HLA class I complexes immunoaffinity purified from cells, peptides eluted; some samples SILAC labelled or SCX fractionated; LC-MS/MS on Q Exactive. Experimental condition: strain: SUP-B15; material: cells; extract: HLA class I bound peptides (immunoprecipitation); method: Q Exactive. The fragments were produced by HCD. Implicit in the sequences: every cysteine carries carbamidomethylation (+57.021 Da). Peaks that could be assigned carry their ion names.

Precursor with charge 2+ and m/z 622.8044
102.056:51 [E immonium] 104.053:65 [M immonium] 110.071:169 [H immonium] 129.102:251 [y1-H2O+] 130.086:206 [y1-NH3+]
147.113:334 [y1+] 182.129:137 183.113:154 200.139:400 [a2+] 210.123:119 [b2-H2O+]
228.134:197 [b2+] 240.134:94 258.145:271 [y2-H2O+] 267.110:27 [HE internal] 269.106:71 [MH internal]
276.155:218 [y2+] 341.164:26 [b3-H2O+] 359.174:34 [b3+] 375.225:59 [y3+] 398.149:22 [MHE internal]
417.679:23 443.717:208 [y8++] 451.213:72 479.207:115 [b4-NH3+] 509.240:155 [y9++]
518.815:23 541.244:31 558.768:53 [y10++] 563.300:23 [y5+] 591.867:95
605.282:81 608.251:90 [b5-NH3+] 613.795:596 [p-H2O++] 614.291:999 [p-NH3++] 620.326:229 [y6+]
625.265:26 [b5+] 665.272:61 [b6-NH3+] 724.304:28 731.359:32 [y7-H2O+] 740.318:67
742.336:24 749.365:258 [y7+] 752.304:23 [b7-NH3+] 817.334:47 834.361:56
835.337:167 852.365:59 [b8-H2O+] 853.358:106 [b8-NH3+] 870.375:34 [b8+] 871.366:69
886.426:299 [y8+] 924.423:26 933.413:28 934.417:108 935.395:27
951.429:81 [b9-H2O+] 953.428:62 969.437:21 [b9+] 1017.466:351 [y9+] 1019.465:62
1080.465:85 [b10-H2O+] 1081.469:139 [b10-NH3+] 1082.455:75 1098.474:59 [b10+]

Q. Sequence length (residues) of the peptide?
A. 11 residues in total.

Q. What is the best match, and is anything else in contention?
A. QVMHEGSTVEK - confident, 99%

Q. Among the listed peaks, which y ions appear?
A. y1, y2, y3, y5, y6, y7, y8, y9 and y10.